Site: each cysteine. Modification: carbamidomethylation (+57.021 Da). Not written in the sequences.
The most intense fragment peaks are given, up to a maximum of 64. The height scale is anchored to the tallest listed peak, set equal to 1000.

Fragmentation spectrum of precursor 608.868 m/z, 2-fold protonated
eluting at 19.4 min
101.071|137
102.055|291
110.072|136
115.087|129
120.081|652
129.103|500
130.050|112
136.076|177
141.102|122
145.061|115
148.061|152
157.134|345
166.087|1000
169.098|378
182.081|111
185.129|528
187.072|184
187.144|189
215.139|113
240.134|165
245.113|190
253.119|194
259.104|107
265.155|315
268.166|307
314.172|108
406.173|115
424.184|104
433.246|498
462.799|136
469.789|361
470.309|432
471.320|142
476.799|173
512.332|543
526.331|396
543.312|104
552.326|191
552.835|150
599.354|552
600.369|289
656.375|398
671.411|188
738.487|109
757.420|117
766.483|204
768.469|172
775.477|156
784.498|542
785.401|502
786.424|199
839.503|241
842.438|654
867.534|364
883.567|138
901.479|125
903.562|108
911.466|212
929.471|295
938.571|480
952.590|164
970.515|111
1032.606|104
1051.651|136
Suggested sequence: IAEKTKIPAVF (confidence 99%)
Modifications: none | Chemical formula: C58H97N13O15 | Monoisotopic mass: 1215.7227 Da | Share of listed intensity explained: 39% | Protein's organism: Bos taurus | Observed mass: 1215.721 Da | Cleavage: one end was not made by the enzyme | Order not shown by the fragments: P8-A9
Peaks accounted for: 102.055 (imm. E), 120.081 (imm. F), 157.134 (a2), 166.087 (y1), 185.129 (b2), 265.155 (y2), 268.166 (PAV internal), 314.172 (b3), 433.246 (y4), 476.799 (b9++), 526.331 (b10++), 543.312 (b5), 552.326 (y10++), 671.411 (b6), 766.483 (b7-H2O), 775.477 (y7), 784.498 (b7), 903.562 (y8), 952.590 (b9), 1032.606 (y9), 1051.651 (b10)

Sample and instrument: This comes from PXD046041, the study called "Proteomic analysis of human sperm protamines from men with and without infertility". The sample originates from Homo sapiens. Recorded for this sample: material: sperm; extract: acid-extracted protamines, gel bands of protamine 1 and 2. For digestion, chymotrypsin was used. Analysis was carried out on Orbitrap Fusion Lumos.